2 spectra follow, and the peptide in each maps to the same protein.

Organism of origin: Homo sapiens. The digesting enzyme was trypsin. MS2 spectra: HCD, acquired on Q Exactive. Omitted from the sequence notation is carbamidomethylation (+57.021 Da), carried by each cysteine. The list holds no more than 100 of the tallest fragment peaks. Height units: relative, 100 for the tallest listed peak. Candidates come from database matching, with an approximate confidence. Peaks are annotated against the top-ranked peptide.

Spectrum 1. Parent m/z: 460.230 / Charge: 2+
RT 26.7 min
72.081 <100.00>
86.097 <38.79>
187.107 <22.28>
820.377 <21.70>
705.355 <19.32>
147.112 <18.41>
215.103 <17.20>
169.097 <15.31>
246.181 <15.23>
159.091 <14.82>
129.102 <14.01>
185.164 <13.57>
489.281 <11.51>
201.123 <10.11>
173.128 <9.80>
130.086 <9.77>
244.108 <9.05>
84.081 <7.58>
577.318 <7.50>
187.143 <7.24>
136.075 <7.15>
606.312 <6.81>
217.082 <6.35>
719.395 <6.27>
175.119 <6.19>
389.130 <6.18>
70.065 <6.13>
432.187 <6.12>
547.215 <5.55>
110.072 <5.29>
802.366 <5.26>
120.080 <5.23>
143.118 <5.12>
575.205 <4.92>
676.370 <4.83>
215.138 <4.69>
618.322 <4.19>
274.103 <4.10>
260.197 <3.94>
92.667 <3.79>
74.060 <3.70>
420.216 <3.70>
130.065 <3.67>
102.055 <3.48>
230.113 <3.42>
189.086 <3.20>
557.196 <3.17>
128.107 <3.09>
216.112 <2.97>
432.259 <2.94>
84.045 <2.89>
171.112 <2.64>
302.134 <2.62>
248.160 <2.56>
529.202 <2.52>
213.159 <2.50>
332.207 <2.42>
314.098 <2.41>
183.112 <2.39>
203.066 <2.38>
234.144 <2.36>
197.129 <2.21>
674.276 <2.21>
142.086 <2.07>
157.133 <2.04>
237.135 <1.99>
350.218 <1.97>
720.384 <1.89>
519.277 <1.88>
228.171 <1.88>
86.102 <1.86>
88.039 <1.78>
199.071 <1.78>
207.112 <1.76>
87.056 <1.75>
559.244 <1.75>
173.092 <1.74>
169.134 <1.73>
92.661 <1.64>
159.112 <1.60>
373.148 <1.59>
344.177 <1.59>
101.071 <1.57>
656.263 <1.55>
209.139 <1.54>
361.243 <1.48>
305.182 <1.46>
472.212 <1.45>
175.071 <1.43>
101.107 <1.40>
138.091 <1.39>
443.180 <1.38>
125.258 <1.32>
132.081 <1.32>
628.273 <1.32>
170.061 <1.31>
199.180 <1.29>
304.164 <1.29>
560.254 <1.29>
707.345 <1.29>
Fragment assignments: Imm-V (72.081); Imm-E-H2O (84.045); Imm-K-NH3 (84.081); Imm-D (88.039); Imm-K (101.107); Imm-E (102.055); y1-H2O (129.102); y1-NH3 (130.086); y1 (147.112); Imm-W (159.091); DS-CO internal (175.071); a2 (187.107); SE-CO internal (189.086); SE-H2O internal (199.071); DS internal (203.066); b2 (215.103); GW-CO internal (216.112); SE internal (217.082); y2-H2O (228.171); GW internal (244.108); y2 (246.181); SEG internal (274.103); b3 (302.134); y6-H2O++ (344.177); EGW internal (373.148); DSEG internal (389.130); y3 (432.259); y4 (489.281); y5 (618.322); b6-H2O (656.263); b6 (674.276); y6 (705.355); y7-H2O (802.366); y7 (820.377)
Peptide: VDSEGWVK - 0.99

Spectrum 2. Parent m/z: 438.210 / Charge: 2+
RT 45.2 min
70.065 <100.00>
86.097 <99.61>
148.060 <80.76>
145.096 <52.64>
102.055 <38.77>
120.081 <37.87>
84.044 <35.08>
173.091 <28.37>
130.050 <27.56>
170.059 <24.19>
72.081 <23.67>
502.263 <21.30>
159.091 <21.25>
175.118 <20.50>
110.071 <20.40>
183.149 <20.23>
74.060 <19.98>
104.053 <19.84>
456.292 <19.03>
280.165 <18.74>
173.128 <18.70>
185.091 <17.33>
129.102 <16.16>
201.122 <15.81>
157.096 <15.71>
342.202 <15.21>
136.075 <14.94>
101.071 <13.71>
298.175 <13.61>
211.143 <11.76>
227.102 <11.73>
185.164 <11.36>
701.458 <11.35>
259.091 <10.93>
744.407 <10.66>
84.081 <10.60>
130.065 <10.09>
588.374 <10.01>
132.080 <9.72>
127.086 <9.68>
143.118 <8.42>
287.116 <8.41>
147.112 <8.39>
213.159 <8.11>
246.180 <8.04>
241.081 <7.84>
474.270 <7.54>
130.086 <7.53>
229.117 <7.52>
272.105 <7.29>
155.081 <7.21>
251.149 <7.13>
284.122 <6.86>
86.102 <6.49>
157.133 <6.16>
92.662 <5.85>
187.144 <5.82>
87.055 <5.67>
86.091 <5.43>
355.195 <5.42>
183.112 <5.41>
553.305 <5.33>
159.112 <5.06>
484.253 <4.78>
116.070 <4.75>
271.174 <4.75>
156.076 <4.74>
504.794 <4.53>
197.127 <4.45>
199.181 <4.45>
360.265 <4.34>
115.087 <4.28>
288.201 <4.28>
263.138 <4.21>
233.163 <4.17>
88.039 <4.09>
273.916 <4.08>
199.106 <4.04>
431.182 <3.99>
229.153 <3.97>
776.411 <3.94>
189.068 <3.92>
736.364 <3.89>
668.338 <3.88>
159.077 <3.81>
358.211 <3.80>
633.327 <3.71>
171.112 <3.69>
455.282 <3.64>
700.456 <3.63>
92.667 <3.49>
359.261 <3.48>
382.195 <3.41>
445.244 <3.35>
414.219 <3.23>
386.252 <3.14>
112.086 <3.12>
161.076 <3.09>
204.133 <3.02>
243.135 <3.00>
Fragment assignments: Imm-P (70.065); Imm-E-H2O (84.044); Imm-L/I (86.097); Imm-E (102.055); Imm-F (120.081); y1-H2O (130.050); y1 (148.060); a2 (157.096); b2 (185.091); y2-H2O (259.091); b3-H2O (280.165); GPE internal (284.122); b3 (298.175); PIF internal (358.211); b4 (445.244); a5 (474.270); b5-H2O (484.253); b5 (502.263)
Peptide: SPIFGPEE - 0.95

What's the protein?
Polymeric immunoglobulin receptor (PIGR, P01833).

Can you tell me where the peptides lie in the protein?
SPIFGPEE (20-27), VDSEGWVK (399-406).

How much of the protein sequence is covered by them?
They cover 16 of 764 residues (2%).